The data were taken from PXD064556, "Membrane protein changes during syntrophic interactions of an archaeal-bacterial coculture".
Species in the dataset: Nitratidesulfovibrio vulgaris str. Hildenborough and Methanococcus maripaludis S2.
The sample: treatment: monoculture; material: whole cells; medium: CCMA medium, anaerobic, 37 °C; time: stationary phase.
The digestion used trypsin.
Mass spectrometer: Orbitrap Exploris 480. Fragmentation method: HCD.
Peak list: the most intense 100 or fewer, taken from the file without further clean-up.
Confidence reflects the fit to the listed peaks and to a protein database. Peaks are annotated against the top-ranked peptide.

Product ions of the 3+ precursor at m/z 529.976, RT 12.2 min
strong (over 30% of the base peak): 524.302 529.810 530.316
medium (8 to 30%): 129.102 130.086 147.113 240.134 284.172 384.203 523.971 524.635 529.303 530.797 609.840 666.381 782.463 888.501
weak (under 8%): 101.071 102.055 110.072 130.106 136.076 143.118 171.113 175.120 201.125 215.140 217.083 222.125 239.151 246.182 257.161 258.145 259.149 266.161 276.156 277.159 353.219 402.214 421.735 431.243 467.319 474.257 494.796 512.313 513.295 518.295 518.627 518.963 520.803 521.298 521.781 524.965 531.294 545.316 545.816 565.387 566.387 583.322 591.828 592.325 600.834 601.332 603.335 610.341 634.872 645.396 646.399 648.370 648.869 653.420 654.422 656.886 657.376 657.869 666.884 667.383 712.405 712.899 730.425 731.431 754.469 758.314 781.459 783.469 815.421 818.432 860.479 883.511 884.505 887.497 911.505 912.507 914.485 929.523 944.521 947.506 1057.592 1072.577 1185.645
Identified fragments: 101.071 a1, 102.055 imm E, 129.102 y1-H2O, 130.086 y1-NH3, 130.106 y1-H2O 13C, 147.113 y1, 215.140 internal TI, 239.151 b2-H2O, 240.134 b2-NH3, 257.161 b2, 258.145 y2-NH3, 259.149 y2-NH3 13C, 353.219 b3-NH3, 494.796 y8²⁺, 523.971 prec-H2O³⁺, 524.302 prec-NH3³⁺, 524.635 prec-NH3³⁺ 13C, 524.965 prec-NH3³⁺ 13C2, 545.316 y9²⁺, 545.816 y9²⁺ 13C, 591.828 b10-H2O²⁺, 592.325 b10-NH3²⁺, 600.834 b10²⁺, 601.332 y10-NH3²⁺, 609.840 y10²⁺, 610.341 y10²⁺ 13C, 648.370 b11-H2O²⁺, 648.869 b11-H2O²⁺ 13C, 657.376 b11²⁺, 657.869 y11-NH3²⁺, 666.381 y11²⁺, 666.884 y11²⁺ 13C, 667.383 y11²⁺ 13C2, 712.405 b12-H2O²⁺, 730.425 y12²⁺
Best candidate: QKIETIRTETLQK (99%)
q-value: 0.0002
Residues the ladder does not order: I6-T10
Probable co-eluting peptide: LSEKLDEVK, 2+, precursor 530.80. Ions: 201.125 b2, 246.182 y2, 603.335 y5, 731.431 y6, 815.421 b7, 860.479 y7, 914.485 b8, 947.506 y8